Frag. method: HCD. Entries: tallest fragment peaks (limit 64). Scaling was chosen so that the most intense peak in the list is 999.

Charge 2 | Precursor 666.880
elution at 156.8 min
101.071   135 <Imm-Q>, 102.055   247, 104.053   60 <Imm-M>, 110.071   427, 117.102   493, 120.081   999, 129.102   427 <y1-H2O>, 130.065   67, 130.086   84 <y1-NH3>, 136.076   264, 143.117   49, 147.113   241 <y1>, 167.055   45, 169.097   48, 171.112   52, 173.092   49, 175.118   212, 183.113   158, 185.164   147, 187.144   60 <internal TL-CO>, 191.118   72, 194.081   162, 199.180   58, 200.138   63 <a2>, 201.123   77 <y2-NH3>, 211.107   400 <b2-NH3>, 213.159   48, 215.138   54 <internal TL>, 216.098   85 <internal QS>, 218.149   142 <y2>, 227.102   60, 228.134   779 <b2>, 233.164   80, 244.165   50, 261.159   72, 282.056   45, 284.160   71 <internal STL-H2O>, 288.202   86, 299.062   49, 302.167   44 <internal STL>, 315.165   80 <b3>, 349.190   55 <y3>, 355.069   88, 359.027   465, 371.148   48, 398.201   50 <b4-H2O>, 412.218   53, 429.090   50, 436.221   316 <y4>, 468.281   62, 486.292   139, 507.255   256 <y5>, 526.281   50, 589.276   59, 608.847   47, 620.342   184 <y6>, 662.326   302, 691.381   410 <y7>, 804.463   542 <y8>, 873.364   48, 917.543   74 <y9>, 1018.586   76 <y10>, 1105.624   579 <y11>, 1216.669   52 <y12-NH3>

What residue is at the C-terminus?
Lysine (K).

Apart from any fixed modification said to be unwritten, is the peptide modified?
No, none.

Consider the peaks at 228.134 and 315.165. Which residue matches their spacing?
They sit 87.031 apart, and that matches serine (S) (residue mass 87.032).

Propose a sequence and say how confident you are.
VQSTLLALASMAK 0.99

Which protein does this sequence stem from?
Calponin-1 (CNN1, P51911), residues 120 to 132.